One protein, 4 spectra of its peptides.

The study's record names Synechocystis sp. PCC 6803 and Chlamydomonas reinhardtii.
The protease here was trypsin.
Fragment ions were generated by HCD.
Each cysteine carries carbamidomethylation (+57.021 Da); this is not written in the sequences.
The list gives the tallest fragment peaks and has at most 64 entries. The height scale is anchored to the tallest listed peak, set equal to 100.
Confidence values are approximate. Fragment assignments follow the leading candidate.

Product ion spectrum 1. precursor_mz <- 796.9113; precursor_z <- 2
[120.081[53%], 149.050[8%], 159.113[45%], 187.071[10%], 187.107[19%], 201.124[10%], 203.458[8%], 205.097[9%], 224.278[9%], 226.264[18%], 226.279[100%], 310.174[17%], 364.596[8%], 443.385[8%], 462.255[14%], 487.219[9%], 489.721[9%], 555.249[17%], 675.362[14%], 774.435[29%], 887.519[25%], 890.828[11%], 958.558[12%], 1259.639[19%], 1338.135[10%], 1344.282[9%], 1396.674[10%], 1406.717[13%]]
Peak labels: F immonium = 120.08; a2 = 159.11; internal GE = 187.07; b2 = 187.11; internal FG = 205.10; y4 = 462.26; y6 = 675.36; y7 = 774.44; y8 = 887.52; y9 = 958.56; y12 = 1259.64; y13 = 1406.72
Peptide call: SVFGEDALVNVSVEK
Chance of being right: 99%

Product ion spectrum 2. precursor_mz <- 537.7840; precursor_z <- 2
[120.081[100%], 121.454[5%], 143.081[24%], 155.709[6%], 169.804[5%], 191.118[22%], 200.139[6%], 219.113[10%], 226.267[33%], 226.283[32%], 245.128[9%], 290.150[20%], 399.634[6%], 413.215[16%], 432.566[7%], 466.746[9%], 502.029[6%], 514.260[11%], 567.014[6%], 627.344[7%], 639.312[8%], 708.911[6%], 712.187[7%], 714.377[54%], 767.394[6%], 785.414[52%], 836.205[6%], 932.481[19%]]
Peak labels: F immonium = 120.08; b2 = 143.08; internal AF-CO = 191.12; internal AF = 219.11; b3 = 290.15; y3 = 413.22; y8++ = 466.75; y4 = 514.26; y5 = 627.34; y6 = 714.38; y7 = 785.41; y8 = 932.48
Peptide call: AAFASLTHEK
Chance of being right: 99%

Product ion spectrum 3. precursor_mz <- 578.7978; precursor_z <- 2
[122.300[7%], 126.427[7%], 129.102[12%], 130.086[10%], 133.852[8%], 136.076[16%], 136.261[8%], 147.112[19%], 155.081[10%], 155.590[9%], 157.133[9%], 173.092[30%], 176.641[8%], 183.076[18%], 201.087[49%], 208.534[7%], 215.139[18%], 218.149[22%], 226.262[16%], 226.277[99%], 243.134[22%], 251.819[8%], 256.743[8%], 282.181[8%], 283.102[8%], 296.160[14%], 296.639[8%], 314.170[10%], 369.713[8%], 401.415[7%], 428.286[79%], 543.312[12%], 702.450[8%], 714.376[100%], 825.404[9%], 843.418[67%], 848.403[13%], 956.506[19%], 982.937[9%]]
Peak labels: y1-H2O = 129.10; y1-NH3 = 130.09; y1 = 147.11; a2 = 173.09; b2-H2O = 183.08; b2 = 201.09; internal LE-CO = 215.14; y2 = 218.15; internal LE = 243.13; internal PLA = 282.18; b3-H2O = 296.16; b3 = 314.17; y4 = 428.29; y5 = 543.31; y7 = 714.38; y8-H2O = 825.40; y8 = 843.42; y9 = 956.51
Peptide call: EALEGNDPLAK
Chance of being right: 99%

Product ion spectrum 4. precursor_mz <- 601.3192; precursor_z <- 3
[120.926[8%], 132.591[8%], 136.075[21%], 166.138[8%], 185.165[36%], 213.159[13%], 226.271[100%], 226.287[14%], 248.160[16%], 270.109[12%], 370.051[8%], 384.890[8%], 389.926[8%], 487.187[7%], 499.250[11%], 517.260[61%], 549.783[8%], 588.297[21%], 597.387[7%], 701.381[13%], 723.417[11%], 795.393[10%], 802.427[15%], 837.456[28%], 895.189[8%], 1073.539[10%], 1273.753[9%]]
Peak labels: Y immonium = 136.08; a2 = 185.17; b2 = 213.16; y2 = 248.16; internal PGD = 270.11; y5-H2O = 499.25; y5 = 517.26; y6 = 588.30; y7 = 701.38; b6 = 723.42; y14++ = 795.39; y8 = 802.43; b7 = 837.46
Peptide call: LVERPQNYTLAPGDTK
Chance of being right: 99%

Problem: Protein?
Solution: Coatomer subunit beta (CHLRE_04g217921v5, A0A2K3DTG4, Chlamydomonas reinhardtii).

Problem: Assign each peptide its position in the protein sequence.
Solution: EALEGNDPLAK (26-36), AAFASLTHEK (648-657), LVERPQNYTLAPGDTK (776-791), SVFGEDALVNVSVEK (906-920).

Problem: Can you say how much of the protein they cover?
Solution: Of 966 residues, they cover 52 (5%).